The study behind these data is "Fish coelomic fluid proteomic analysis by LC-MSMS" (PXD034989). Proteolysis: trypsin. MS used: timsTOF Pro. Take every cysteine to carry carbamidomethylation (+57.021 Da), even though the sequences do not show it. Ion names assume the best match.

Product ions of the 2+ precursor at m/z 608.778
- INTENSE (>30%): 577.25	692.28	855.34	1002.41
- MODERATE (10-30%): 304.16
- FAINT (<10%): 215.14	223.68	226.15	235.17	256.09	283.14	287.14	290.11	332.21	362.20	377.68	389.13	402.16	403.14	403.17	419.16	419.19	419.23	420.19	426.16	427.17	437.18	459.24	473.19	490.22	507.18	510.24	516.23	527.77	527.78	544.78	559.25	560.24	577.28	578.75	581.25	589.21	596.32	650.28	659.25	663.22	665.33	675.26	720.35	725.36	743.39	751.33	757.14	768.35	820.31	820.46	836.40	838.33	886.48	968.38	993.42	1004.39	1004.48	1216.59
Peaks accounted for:
304.16,y2
419.19,y3
490.22,y4
577.25,y5
692.28,y6
855.34,y7
1002.41,y8
215.14,b2
402.16,y3-NH3
473.19,y4-NH3
559.25,y5-H2O
675.26,y6-NH3
838.33,y7-NH3
389.13,internal DSAD
403.14,internal SADE
426.16,internal FYD
Match: TIFYDSADER
Est. probability: 99%
Calculated mass: 1215.5408 Da
Share of listed intensity explained: 74%
Measured neutral mass: 1215.541 Da
Order taken from the database: T1-I2, E9-R10